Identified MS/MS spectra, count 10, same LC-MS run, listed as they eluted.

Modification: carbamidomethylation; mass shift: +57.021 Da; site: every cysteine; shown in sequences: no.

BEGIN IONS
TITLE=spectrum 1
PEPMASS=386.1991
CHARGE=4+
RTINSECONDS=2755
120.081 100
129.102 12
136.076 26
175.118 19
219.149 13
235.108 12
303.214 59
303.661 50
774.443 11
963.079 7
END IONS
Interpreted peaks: 120.081 -> imm F; 175.118 -> y1; 303.214 -> y2; 774.443 -> y6
Assignment: MFVDFQKEVDKR (very likely)
Taxon: Streptococcus mutans
Observed mass: 1540.767 Da
Order not shown by the fragments: M1-Q6, K7-D10

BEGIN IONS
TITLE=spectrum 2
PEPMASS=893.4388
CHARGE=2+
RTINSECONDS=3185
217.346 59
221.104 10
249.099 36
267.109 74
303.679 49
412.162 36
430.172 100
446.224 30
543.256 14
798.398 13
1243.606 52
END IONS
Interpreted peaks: 249.099 -> b2-H2O; 267.109 -> b2; 412.162 -> b3-H2O; 430.172 -> b3; 446.224 -> y4; 543.256 -> b4; 1243.606 -> y12
Assignment: EHYLPISSDGQLPDSK (very likely)
Taxon: Streptococcus mutans
Observed mass: 1784.863 Da
Order not shown by the fragments: E1-H2, P5-L12, P13-K16

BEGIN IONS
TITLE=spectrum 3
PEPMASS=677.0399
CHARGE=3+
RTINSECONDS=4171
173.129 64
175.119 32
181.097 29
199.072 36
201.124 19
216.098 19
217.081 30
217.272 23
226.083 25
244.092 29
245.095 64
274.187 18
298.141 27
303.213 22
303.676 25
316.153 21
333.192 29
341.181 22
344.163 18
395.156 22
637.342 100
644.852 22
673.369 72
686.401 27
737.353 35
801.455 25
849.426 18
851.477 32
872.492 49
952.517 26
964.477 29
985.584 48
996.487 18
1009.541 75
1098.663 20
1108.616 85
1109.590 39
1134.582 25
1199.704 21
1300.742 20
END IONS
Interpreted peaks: 216.098 -> a2; 226.083 -> b2-H2O; 244.092 -> b2; 333.192 -> y2; 341.181 -> internal KPD; 673.369 -> y5; 686.401 -> y12^2; 801.455 -> y6; 872.492 -> y7; 985.584 -> y8; 1098.663 -> y9; 1199.704 -> y10; 1300.742 -> y11
Assignment: QDVSEVATTILAKPDKWK (near certain)
Taxon: Streptococcus mutans
Observed mass: 2028.098 Da
Order not shown by the fragments: Q1-D2, V3-V6, P14-K16, W17-K18

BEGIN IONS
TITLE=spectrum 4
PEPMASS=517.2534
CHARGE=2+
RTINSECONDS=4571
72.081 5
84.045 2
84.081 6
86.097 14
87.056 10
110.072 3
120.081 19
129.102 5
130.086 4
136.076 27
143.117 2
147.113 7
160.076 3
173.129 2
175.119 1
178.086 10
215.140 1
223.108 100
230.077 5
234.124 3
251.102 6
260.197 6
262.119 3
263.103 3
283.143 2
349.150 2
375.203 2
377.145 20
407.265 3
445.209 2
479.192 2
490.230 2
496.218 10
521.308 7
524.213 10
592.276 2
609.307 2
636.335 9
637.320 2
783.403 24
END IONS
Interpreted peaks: 84.081 -> imm K-NH3; 86.097 -> imm L/I; 87.056 -> imm N; 120.081 -> imm F; 129.102 -> y1-H2O; 130.086 -> y1-NH3; 136.076 -> imm Y; 147.113 -> y1; 223.108 -> a2; 230.077 -> internal DN; 234.124 -> internal NF-CO; 251.102 -> b2; 260.197 -> y2; 262.119 -> internal NF; 263.103 -> internal FD; 375.203 -> internal NFI; 377.145 -> internal FDN; 407.265 -> y3; 490.230 -> internal DNFI; 521.308 -> y4; 524.213 -> internal FDNF; 636.335 -> y5; 783.403 -> y6
Assignment: SYFDNFIK (near certain)
Taxon: Streptococcus mutans
Observed mass: 1032.492 Da
Order not shown by the fragments: S1-Y2

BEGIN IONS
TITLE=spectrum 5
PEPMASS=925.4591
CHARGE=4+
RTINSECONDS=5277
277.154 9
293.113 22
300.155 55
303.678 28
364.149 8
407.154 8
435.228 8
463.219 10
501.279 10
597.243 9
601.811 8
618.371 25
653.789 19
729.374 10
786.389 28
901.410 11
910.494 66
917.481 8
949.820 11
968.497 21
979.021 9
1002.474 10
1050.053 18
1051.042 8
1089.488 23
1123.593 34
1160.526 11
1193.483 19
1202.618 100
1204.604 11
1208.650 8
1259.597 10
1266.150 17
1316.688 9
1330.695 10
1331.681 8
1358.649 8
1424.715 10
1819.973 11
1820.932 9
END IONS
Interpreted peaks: 277.154 -> internal LY; 293.113 -> internal YE; 300.155 -> b3; 364.149 -> internal FTD; 407.154 -> internal YEN; 463.219 -> b4; 601.811 -> y10^2; 618.371 -> internal PGVVHK; 910.494 -> y16^2; 968.497 -> y8; 979.021 -> y17^2; 1050.053 -> y19^2; 1123.593 -> y20^2; 1202.618 -> y10; 1208.650 -> y22^2; 1266.150 -> y23^2; 1330.695 -> y11; 1819.973 -> y16
Assignment: ADLYENFTDVDGIFAAHPGVVHKPHSISELTYR (very likely)
Taxon: Streptococcus mutans
Observed mass: 3697.807 Da
Order not shown by the fragments: A1-L3, E5-V10, G12-I13, P18-H22, P24-H25, S26-R33
Likely interfering peptide: NM[Oxidation]ITGAAQM[Oxidation]DGAILVVASTDGPMPQTR, charge 3, m/z 926.46; its peaks: 501.279 -> y4; 729.374 -> y6; 786.389 -> y7; 1160.526 -> y11; 1193.483 -> b12; 1259.597 -> y12

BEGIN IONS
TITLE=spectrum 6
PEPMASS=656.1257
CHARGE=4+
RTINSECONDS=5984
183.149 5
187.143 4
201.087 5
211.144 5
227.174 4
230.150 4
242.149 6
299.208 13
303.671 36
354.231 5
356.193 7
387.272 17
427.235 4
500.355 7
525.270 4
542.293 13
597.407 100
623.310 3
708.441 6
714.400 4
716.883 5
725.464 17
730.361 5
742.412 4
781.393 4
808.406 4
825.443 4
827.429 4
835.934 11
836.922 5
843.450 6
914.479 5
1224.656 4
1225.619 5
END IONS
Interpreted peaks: 183.149 -> internal PI-CO; 211.144 -> internal PI; 227.174 -> internal LI; 230.150 -> b2; 242.149 -> internal IQ; 299.208 -> y5^2; 387.272 -> y3; 500.355 -> y4; 597.407 -> y5; 708.441 -> y6-NH3; 725.464 -> y6; 730.361 -> b6; 835.934 -> b15^2; 843.450 -> b7; 914.479 -> b8; 1224.656 -> b11-H2O; 1225.619 -> b11-NH3
Assignment: TKELEELAQSIKENGLIQPIIVR (very likely)
Taxon: Streptococcus mutans
Observed mass: 2620.474 Da
Order not shown by the fragments: T1-K2, E3-E6, Q9-G15, I21-R23

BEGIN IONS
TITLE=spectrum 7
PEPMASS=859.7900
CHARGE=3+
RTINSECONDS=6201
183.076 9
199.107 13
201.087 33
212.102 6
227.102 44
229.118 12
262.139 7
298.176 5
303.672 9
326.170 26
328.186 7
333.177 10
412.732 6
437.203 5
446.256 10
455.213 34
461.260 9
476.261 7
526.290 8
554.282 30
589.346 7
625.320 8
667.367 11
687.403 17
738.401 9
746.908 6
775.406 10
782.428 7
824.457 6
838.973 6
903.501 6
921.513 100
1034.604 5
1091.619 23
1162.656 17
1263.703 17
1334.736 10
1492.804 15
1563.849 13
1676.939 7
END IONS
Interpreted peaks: 183.076 -> b2-H2O; 199.107 -> internal PE-CO; 201.087 -> b2; 227.102 -> internal PE; 229.118 -> internal EV; 262.139 -> y2; 326.170 -> internal PEV; 328.186 -> internal VEV; 333.177 -> y3; 412.732 -> y8^2; 446.256 -> y4; 455.213 -> internal PEVE; 461.260 -> y9^2; 476.261 -> internal PHGAI; 554.282 -> internal PEVEV; 589.346 -> internal PHGAII; 667.367 -> internal PEVEVI; 687.403 -> y7; 738.401 -> y16-NH3^2; 746.908 -> y16^2; 782.428 -> y17^2; 824.457 -> y8; 838.973 -> y18^2; 903.501 -> y9-H2O; 921.513 -> y9; 1034.604 -> y10; 1091.619 -> y11; 1162.656 -> y12; 1263.703 -> y13; 1334.736 -> y14; 1492.804 -> y16; 1563.849 -> y17; 1676.939 -> y18
Assignment: EAFPEVEVIAGTATAGIPHGAIIADK (near certain)
Taxon: Streptococcus mutans
Observed mass: 2576.348 Da
Order not shown by the fragments: E1-A2, F3-V8, G11-T12, G20-I22, D25-K26

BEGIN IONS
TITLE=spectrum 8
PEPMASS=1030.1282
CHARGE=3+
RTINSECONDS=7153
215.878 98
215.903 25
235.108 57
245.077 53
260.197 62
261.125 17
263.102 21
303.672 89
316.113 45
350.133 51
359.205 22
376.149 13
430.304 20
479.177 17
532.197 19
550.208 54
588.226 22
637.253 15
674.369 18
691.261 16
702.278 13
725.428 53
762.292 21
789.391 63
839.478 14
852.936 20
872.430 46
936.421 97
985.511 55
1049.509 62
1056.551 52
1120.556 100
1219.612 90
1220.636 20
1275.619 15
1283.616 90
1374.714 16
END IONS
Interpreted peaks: 235.108 -> b2; 245.077 -> internal DE; 260.197 -> y2; 261.125 -> internal LM[Oxidation]; 263.102 -> internal FD; 316.113 -> internal DEA; 350.133 -> b3; 430.304 -> y4; 479.177 -> b4; 532.197 -> b5-H2O; 550.208 -> b5; 637.253 -> b6; 674.369 -> y6; 789.391 -> y7; 872.430 -> y8-CH4SO; 936.421 -> y8; 1049.509 -> y9; 1056.551 -> y10-CH4SO; 1120.556 -> y10; 1219.612 -> y11-CH4SO; 1283.616 -> y11
Assignment: SFDEASTMYDSLNSGSIYALM[Oxidation]DDEAVLK (very likely)
Taxon: Streptococcus mutans
Observed mass: 3087.363 Da
Order not shown by the fragments: S1-F2, T7-I17, D23-E24, A25-V26, L27-K28

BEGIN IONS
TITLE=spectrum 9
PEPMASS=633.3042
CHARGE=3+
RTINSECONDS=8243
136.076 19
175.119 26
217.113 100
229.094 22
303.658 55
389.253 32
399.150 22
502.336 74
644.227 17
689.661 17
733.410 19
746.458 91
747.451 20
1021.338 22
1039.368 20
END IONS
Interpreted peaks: 175.119 -> y1; 389.253 -> y3; 399.150 -> b4-NH3; 502.336 -> y4; 746.458 -> y6; 1039.368 -> b9
Assignment: QSEAMDFDDLIMLTLR (very likely)
Taxon: Streptococcus mutans
Observed mass: 1896.891 Da
Order not shown by the fragments: Q1-D9, I11-M12, T14-L15

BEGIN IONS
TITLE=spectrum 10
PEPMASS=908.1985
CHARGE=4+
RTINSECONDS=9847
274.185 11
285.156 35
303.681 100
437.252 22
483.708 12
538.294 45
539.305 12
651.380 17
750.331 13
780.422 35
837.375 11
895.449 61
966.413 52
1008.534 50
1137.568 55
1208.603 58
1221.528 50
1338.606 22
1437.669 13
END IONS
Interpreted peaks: 274.185 -> y2; 285.156 -> internal IGN; 437.252 -> y3; 483.708 -> b8^2; 538.294 -> y4; 651.380 -> y5; 750.331 -> b6; 780.422 -> y6; 837.375 -> b7; 895.449 -> y7; 966.413 -> b8; 1008.534 -> y8; 1137.568 -> y9; 1208.603 -> y10; 1221.528 -> b11-H2O; 1338.606 -> b12; 1437.669 -> b13
Assignment: IRSDYDSEVSSVVIGNLVMDELAELDEITYVR (very likely)
Taxon: Streptococcus mutans
Observed mass: 3628.765 Da
Order not shown by the fragments: I1-D6, V9-V12, I14-L22, V31-R32

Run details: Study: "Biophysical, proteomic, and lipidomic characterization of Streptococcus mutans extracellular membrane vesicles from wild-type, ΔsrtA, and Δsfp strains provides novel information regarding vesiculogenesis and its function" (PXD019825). The sample derives from Streptococcus mutans serotype C. Bligh and Dyer protein extraction, trypsin/Lys-C digestion, nanoLC on C18 with a 260 min gradient, Q Exactive HF Orbitrap, label-free, data-dependent acquisition. The sample: material: cytoplasmic membrane; medium: Terleckyj defined medium; genotype: wild type. Proteolytic enzyme: trypsin. The instrument in this experiment was Q Exactive HF.